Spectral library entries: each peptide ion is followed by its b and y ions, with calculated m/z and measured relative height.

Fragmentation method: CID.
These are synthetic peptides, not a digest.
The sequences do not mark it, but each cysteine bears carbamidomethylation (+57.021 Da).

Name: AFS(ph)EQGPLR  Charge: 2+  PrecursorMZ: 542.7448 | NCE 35
(175.119, 1000) y_1
(219.113, 1400) b_2
(285.672, 200) y_5²⁺
(288.203, 700) y_2
(385.256, 9999) y_3
(386.111, 1300) b_3
(433.692, 400) y_7²⁺
(442.277, 7201) y_4
(507.226, 1400) y_8²⁺
(515.154, 800) b_4
(570.336, 2800) y_5
(643.212, 1999) b_5
(699.378, 1300) y_6
(700.234, 800) b_6
(866.377, 3899) y_7
(910.371, 500) b_8

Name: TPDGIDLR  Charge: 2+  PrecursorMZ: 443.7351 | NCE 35
(175.119, 200) y_1
(199.108, 800) b_2
(258.661, 100) y_4²⁺
(288.203, 9999) y_2
(314.135, 600) b_3
(371.156, 300) b_4
(393.211, 5400) y_7²⁺
(403.230, 1100) y_3
(484.240, 400) b_5
(516.314, 300) y_4
(573.336, 1300) y_5
(599.267, 6699) b_6
(688.362, 2400) y_6
(785.415, 300) y_7

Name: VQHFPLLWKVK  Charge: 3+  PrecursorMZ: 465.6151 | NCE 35
(228.134, 1000) b_2
(246.181, 200) y_2
(280.681, 400) y_4²⁺
(305.161, 500) b_5²⁺
(337.223, 900) y_5²⁺
(361.703, 900) b_6²⁺
(365.193, 500) b_3
(374.276, 600) y_3
(418.245, 800) b_7²⁺
(442.292, 700) y_7²⁺
(511.285, 300) b_8²⁺
(512.262, 500) b_4
(515.826, 1400) y_8²⁺
(560.355, 3401) y_4
(575.332, 800) b_9²⁺
(584.355, 9999) y_9²⁺
(609.314, 200) b_5
(624.866, 800) b_10²⁺
(648.385, 600) y_10²⁺
(673.440, 2199) y_5
(722.398, 1100) b_6
(786.524, 200) y_6
(835.482, 400) b_7
(883.576, 700) y_7
(1021.562, 100) b_8

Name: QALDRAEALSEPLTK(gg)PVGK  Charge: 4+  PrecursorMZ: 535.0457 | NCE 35
(200.103, 200) b_2
(200.631, 300) y_4²⁺
(204.134, 400) y_2
(214.803, 100) y_5³⁺
(286.180, 100) y_7³⁺
(303.203, 200) y_3
(313.187, 200) b_3
(318.531, 100) y_8³⁺
(321.700, 600) y_5²⁺
(328.180, 100) b_6²⁺
(361.545, 200) y_9³⁺
(372.224, 2500) y_6²⁺
(390.556, 400) y_10³⁺
(392.701, 200) b_7²⁺
(400.255, 3601) y_4
(428.214, 2500) b_4
(451.929, 1200) y_12³⁺
(477.293, 9999) y_8²⁺
(484.762, 900) b_9²⁺
(494.944, 600) y_13³⁺
(518.623, 1200) y_14³⁺
(528.278, 800) b_10²⁺
(541.814, 200) y_9²⁺
(570.656, 1400) y_15³⁺
(579.976, 400) b_15³⁺
(584.315, 7499) b_5
(585.330, 3999) y_10²⁺
(592.799, 1300) b_11²⁺
(608.999, 2199) y_16³⁺
(612.327, 500) b_16³⁺
(641.872, 2700) y_11²⁺
(642.393, 3601) y_5
(645.350, 1899) b_17³⁺
(646.693, 1999) y_17³⁺
(655.352, 800) b_6
(664.357, 500) b_18³⁺
(670.372, 500) y_18³⁺
(677.390, 4099) y_12²⁺
(697.867, 500) b_13²⁺
(741.912, 500) y_13²⁺
(743.441, 4399) y_6
(748.391, 400) b_14²⁺
(777.430, 200) y_14²⁺
(784.395, 100) b_7
(855.432, 100) b_8
(856.525, 300) y_7
(953.578, 500) y_8
(968.516, 100) b_9

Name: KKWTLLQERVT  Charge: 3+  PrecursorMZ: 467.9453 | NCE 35
(257.197, 244) b_2
(316.672, 854) y_5²⁺
(329.208, 854) b_5²⁺
(373.214, 2439) y_6²⁺
(375.235, 1097) y_3
(385.750, 2195) b_6²⁺
(429.756, 244) y_7²⁺
(443.277, 366) b_3
(449.779, 732) b_7²⁺
(504.278, 5976) y_4
(514.300, 488) b_8²⁺
(544.324, 488) b_4
(573.319, 488) y_9²⁺
(592.351, 854) b_9²⁺
(632.336, 9999) y_5
(637.367, 2195) y_10²⁺
(641.885, 2317) b_10²⁺
(657.408, 1830) b_5
(745.420, 1950) y_6
(770.492, 732) b_6